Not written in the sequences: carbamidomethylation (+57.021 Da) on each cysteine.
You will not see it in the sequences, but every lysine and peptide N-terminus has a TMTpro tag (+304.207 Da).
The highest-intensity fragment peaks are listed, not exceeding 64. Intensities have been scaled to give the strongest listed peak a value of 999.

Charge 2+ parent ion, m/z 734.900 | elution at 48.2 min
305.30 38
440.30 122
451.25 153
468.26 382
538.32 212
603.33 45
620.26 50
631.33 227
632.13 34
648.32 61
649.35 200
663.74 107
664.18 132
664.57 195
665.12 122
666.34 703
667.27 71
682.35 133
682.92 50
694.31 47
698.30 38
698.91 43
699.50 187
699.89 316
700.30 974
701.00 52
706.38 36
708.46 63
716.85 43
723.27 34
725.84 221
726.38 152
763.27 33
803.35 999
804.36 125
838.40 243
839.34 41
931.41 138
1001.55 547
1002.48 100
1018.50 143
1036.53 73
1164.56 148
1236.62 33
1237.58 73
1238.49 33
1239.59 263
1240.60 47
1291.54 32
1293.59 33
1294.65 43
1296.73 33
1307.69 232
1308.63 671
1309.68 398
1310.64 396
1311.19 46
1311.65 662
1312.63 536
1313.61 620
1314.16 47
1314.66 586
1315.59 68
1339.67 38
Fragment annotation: 451.25 = y1 +K; 538.32 = y2 +S; 666.34 = y3 +Q; 838.40 = y5 +GD; 1001.55 = y6 +Y; 468.26 = b1 +Y; 631.33 = b2 +Y; 803.35 = b4 +GD; 931.41 = b5 +Q; 1018.50 = b6 +S; 648.32 = y3-18; 649.35 = y3-17; 440.30 = a1; 603.33 = a2; 725.84 = parent-18^2; 632.13 = b2 isotope; 667.27 = y3 isotope; 804.36 = b4 isotope; 839.34 = y5 isotope; 1002.48 = y6 isotope
Top candidate: YYGDQSK
Confidence: very strong
Other possibilities: -
Modifications: only the fixed ones | Cleavages seen: 5 of 6 | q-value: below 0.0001 | Source protein: Polysaccharide lyase, family 8 (KY5_6364, A0A291QIH0) | Residues: 141-147 | Organism: Streptomyces formicae | Residues the ladder does not order: G3-D4

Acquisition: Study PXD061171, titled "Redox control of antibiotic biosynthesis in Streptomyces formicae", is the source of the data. The sample was taken from Streptomyces formicae. Recorded for this sample: material: whole-cell biomass; medium: SFM agar; time: 5 days growth. The sample was digested using trypsin. Precursors were fragmented using CID; instrument: Orbitrap Eclipse. Fragment tolerance: 0.5 m/z.